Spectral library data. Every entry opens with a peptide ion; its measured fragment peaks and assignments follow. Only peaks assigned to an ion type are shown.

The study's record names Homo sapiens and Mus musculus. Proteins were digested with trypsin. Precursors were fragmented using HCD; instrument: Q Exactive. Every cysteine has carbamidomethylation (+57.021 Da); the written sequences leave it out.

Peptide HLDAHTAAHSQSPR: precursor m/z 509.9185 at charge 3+
[110.07, 999] = imm(H)
[175.12, 105] = y1
[209.10, 76] = internal AH
[223.16, 332] = a2
[251.15, 264] = b2
[255.15, 69] = y2-NH3
[272.17, 85] = y2
[287.64, 129] = b5++
[324.13, 64] = internal DAH
[329.16, 152] = b6-H2O++
[338.16, 124] = b6++
[347.18, 63] = y6-H2O++
[348.17, 67] = b3-H2O
[356.18, 185] = y6++
[364.68, 86] = b7-H2O++
[373.68, 76] = b7++
[437.21, 109] = b4
[487.26, 93] = y4
[503.91, 129] = parent-H2O+++
[537.26, 101] = y10-H2O++
[546.27, 113] = y10++
[572.79, 66] = y11-H2O++
[574.29, 399] = y5
[581.79, 72] = y11++
[630.30, 94] = y12-H2O++
[639.30, 178] = y12++
[695.84, 115] = y13++
[711.35, 213] = y6
[782.39, 173] = y7
[817.40, 79] = b8
[853.43, 186] = y8
[954.48, 146] = y9
Probability correct: 0.99

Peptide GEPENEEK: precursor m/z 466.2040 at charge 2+
[102.05, 105] = imm(E)
[129.10, 288] = y1-H2O
[130.09, 100] = y1-NH3
[147.11, 205] = y1
[159.08, 431] = a2
[187.07, 258] = b2
[199.11, 69] = internal EP-CO
[227.10, 100] = internal EP
[244.09, 63] = internal EN
[258.15, 105] = y2-H2O
[276.16, 117] = y2
[341.15, 68] = internal PEN
[373.17, 999] = y6++
[470.19, 140] = internal EPEN
[519.24, 196] = y4
[599.23, 85] = internal PENEE
[630.28, 48] = y5-H2O
[648.28, 187] = y5
[745.34, 485] = y6
Probability correct: 0.99

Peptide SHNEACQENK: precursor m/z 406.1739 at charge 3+
[129.10, 608] = y1-H2O
[130.09, 351] = y1-NH3
[133.04, 202] = imm(C(cam))
[147.11, 999] = y1
[225.10, 403] = b2
[261.16, 103] = y2
[468.18, 180] = b4
[501.23, 106] = y4-NH3
[539.22, 98] = b5
Probability correct: 0.98

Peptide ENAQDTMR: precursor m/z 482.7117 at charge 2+
[102.05, 182] = a1
[158.09, 91] = y1-NH3
[175.12, 450] = y1
[216.10, 135] = a2
[226.08, 287] = b2-H2O
[244.09, 116] = b2
[297.12, 297] = b3-H2O
[306.16, 126] = y2
[316.65, 82] = y5-H2O++
[407.21, 309] = y3
[522.23, 559] = y4
[633.26, 170] = y5-NH3
[650.29, 278] = y5
[703.33, 105] = y6-H2O
[704.30, 97] = y6-NH3
[721.33, 999] = y6
Probability correct: 0.99

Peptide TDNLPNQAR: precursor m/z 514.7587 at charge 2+
[158.09, 25] = y1-NH3
[175.12, 140] = y1
[189.09, 94] = a2
[200.14, 109] = internal NL-CO
[211.14, 22] = internal LP
[212.10, 25] = internal PN
[217.08, 234] = b2
[228.13, 29] = internal NL
[230.08, 62] = internal DN
[246.16, 38] = y2
[293.16, 63] = y5++
[303.13, 34] = a3
[313.11, 51] = b3-H2O
[331.12, 337] = b3
[340.16, 41] = internal PNQ
[488.26, 67] = y4
[568.28, 59] = y5-NH3
[585.31, 999] = y5
[698.40, 85] = y6
[795.41, 25] = y7-NH3
[812.44, 120] = y7
Probability correct: 0.99

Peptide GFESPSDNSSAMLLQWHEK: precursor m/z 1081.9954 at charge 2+
[120.08, 209] = imm(F)
[129.10, 120] = y1-H2O
[147.11, 114] = y1
[177.10, 657] = a2
[185.09, 128] = internal SP
[199.07, 120] = internal ES-H2O
[205.10, 769] = b2
[217.08, 158] = internal ES
[258.14, 133] = y2-H2O
[267.11, 116] = internal HE
[276.16, 175] = y2
[300.12, 196] = internal PSD
[324.15, 89] = internal WH
[334.14, 329] = b3
[387.15, 95] = internal SPSD
[413.21, 551] = y3
[414.16, 144] = internal PSDN
[421.17, 170] = b4
[501.19, 138] = internal PSDNS
[599.29, 556] = y4
[709.34, 125] = y5-H2O
[710.33, 103] = y5-NH3
[727.35, 393] = y5
[840.44, 458] = y6
[862.91, 114] = y15-H2O++
[863.40, 202] = y15-NH3++
[871.91, 999] = y15++
[906.92, 96] = y16-NH3++
[915.43, 282] = y16++
[953.52, 350] = y7
[1073.48, 136] = parent-NH3++
[1084.56, 281] = y8
[1155.60, 215] = y9
[1242.63, 284] = y10
[1329.66, 269] = y11
[1443.71, 205] = y12
[1558.73, 105] = y13
[1645.76, 116] = y14
[1742.82, 360] = y15
Probability correct: 0.99